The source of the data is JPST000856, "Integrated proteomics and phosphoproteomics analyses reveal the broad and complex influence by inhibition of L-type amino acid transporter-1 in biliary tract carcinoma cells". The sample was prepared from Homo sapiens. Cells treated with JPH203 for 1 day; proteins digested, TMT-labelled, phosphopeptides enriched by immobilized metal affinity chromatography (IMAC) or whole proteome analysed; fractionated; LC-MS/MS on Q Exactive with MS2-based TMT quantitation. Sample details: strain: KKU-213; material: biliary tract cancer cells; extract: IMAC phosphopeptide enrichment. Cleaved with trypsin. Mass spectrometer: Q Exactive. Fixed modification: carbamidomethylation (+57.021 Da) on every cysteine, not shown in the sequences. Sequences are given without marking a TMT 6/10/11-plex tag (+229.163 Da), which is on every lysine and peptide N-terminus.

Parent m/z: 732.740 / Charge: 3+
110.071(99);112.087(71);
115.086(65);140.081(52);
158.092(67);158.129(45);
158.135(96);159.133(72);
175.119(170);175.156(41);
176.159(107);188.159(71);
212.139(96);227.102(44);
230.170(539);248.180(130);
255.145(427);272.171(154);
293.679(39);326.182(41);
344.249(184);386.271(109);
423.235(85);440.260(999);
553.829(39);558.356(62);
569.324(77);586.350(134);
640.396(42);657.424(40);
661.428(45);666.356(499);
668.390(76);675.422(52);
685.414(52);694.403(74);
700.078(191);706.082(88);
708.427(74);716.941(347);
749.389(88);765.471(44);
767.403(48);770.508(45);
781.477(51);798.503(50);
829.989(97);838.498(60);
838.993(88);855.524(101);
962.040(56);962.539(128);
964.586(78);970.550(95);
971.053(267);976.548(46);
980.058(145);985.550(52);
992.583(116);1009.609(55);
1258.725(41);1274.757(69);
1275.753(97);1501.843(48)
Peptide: RAEVLGHKT(ph)PEPAPR
Confidence: 99%
Chemical formula: C88[13C]8H161N26[15N]2O28P
Monoisotopic mass: 2195.1982 Da
Intensity explained: 67%
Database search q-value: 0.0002
Protein's organism: Homo sapiens
Observed mass: 2195.198 Da
Residues the ladder does not order: A2-E3, P10-E11, P12-A13
Fragment annotation: 110.071 is H immonium, 112.087 is R-NH3 immonium, 158.092 is y1-NH3, 175.119 is y1, 227.102 is internal PE, 230.170 is cleaved tag, 255.145 is y2-NH3, 272.171 is y2, 293.679 is b3++, 326.182 is y3-NH3, 386.271 is b1, 423.235 is y4-NH3, 440.260 is y4, 553.829 is y8-H3PO4++, 558.356 is a3, 569.324 is b3-NH3, 586.350 is b3, 657.424 is a4, 666.356 is y6, 668.390 is b4-NH3, 675.422 is b8++, 685.414 is b4, 700.078 is prec-H3PO4+++, 716.941 is b9-H3PO4++, 749.389 is y7-H3PO4, 765.471 is b10-H3PO4++, 770.508 is a5, 781.477 is b5-NH3, 798.503 is b5, 829.989 is b11-H3PO4++, 838.498 is b6-NH3, 855.524 is b6, 964.586 is a7, 992.583 is b7